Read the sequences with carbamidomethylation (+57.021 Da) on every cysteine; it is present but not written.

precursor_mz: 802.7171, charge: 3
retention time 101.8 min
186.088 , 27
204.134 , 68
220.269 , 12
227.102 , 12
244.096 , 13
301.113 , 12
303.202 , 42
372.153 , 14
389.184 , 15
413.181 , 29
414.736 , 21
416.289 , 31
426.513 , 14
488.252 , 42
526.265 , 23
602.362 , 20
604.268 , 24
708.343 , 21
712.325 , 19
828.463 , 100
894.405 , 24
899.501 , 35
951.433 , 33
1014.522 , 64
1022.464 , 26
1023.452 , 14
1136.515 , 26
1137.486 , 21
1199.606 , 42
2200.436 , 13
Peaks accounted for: 204.13 is y_2 +GK, 303.20 is y_3 +V, 416.29 is y_4 +I, 602.36 is y_5 +W, 828.46 is y_7 +PE, 414.74 is y_7 2+, 899.50 is y_8 +A, 1014.52 is y_9 +D, 1199.61 is y_11 +GQ, 389.18 is b_4, 488.25 is b_5 +V, 708.34 is b_7 +GY, 894.41 is b_9 +GE, 951.43 is b_10 +G, 1022.46 is b_11 +A, 1136.52 is b_12 +N, 186.09 is int(AN), 227.10 is int(PE), 244.10 is int(QD), 301.11 is int(GQD), 372.15 is int(EGAN), 413.18 is int(PEW), 526.27 is int(PEWI)
Candidates: {"SPFGVGYGEGANAGQDAPEWIVGK": "98%"}
PTMs: none
Error: +0.3 ppm
Intensity explained: 86%
Bonds covered: 15 of 23
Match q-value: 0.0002
Measured neutral mass: 2405.129 Da
Residues the ladder does not order: S1-G4, G6-Y7, G8-E9, G14-Q15, P18-E19, G23-K24

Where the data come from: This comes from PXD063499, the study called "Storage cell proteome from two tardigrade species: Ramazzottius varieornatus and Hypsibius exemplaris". Species in the dataset: Ramazzottius varieornatus and Hypsibius exemplaris. Digested with trypsin. Acquisition details: instrument Orbitrap Exploris 480, fragmentation HCD.